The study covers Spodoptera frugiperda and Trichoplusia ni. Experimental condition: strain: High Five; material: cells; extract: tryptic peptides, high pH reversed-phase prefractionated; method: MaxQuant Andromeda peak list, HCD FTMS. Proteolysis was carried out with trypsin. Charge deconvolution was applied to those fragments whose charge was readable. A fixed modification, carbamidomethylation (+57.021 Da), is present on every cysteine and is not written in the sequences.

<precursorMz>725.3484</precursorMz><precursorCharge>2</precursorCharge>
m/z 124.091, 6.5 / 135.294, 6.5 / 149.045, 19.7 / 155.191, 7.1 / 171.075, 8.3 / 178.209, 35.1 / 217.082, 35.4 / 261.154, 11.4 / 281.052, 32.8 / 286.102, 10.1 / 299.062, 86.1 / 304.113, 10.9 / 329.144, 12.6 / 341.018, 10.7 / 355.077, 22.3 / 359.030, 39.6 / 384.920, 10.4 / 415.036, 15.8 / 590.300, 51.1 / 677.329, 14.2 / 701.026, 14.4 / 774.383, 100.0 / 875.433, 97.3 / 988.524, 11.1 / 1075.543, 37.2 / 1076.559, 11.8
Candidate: TDSASITPSPTMNK - 99%
Mods: none | Elemental formula: C59H100N16O24S | Intensity explained: 53% | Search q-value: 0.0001 | From protein: Uncharacterized protein LOC113502899 isoform X1 (LOC113502899, A0A7E5WI57) | Species: Trichoplusia ni | Stretches of unproven order: T1-D2, P10-M12, N13-K14
Fragment ions:
- b2, 217.082
- y2, 261.154
- b3-H2O, 286.102
- b3, 304.113
- y5, 590.300
- y6, 677.329
- y7, 774.383
- y8, 875.433
- y9, 988.524
- y10, 1075.543